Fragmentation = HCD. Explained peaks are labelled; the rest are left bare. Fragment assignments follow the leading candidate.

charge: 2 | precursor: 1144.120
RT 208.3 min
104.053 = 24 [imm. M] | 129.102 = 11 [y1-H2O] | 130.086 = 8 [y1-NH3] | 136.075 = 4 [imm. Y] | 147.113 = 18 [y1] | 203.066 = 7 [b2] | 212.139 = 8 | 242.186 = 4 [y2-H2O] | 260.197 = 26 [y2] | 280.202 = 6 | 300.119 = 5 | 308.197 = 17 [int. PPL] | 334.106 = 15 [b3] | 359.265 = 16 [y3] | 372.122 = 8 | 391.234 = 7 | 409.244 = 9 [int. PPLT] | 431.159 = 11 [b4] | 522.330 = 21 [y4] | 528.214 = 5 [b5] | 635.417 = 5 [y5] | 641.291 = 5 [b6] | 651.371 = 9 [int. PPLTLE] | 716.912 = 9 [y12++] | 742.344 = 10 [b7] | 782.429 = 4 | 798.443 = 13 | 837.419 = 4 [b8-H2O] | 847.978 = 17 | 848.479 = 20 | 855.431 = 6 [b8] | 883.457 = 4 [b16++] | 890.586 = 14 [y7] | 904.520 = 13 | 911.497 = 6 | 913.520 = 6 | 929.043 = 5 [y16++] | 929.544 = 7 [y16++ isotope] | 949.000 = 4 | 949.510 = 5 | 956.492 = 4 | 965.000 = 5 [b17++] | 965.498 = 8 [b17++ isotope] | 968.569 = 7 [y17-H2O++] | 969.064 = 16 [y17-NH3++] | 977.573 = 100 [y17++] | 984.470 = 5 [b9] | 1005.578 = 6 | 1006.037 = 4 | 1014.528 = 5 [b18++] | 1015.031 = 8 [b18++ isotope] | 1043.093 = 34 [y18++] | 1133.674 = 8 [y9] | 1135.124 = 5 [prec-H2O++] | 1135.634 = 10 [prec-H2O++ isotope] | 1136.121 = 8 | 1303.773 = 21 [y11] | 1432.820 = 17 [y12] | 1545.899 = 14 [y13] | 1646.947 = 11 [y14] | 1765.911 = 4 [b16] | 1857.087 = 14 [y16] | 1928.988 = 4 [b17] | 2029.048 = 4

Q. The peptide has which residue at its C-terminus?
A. Lysine, symbol K.

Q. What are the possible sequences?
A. SDMPPLTLEGIQDRVLYVLK [99%]

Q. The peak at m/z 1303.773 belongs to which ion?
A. It is y11 at m/z 1303.773: the last 11 residues (GIQDRVLYVLK), charge 1+.